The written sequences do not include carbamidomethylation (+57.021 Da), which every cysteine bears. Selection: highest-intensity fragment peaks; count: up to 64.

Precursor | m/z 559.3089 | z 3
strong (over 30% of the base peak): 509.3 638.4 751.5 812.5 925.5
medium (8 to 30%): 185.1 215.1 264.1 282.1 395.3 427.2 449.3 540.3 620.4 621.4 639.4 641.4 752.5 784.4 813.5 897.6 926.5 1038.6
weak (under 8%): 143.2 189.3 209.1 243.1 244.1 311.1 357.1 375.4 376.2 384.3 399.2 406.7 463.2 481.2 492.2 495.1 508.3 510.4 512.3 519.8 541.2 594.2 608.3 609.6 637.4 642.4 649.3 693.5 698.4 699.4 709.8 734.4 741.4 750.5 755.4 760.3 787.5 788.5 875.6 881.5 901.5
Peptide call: AFAHITGGGLLENIPR[+10.0083] (confidence 99%)
Mods: a heavy SILAC label on R16 | Molecular formula: C69[13C]6H120N18[15N]4O21 | Precursor error: -1.9 ppm | Cleavages seen: 11 of 15 | Species: Homo sapiens | Observed mass: 1674.905 Da
Ions assigned:
638.4,y(5)
812.5,b(9)
925.5,b(10)
509.3,y(4)
751.5,y(6)
282.1,y(2)
427.2,b(4)
540.3,b(5)
620.4,y(5)-H2O
813.5,b(9) 13C
395.3,y(3)
926.5,b(10) 13C
1038.6,b(11)
185.1,y(1)
752.5,y(6) 13C
641.4,b(6) or b(13)++
784.4,a(9)
639.4,y(5) 13C
399.2,a(4)
512.3,a(5)
755.4,b(8)
510.4,y(4) 13C
734.4,y(6)-NH3
698.4,b(7)
541.2,b(5) 13C
519.8,b(11)++
406.7,b(9)++

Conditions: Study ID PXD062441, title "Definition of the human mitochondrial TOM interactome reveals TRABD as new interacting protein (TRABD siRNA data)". Species sampled: Homo sapiens. Sample conditions: strain: HEK293 Flp-In T-REx; material: whole cell lysate; medium: SILAC DMEM high glucose with 10% dialyzed FBS; time: 72 h after siRNA transfection; silac mix: TRABD siRNA versus non-targeting siRNA. Proteolytic enzyme: trypsin. Setup: Orbitrap Ascend, HCD. Fragment m/z values are accurate only to about 0.5.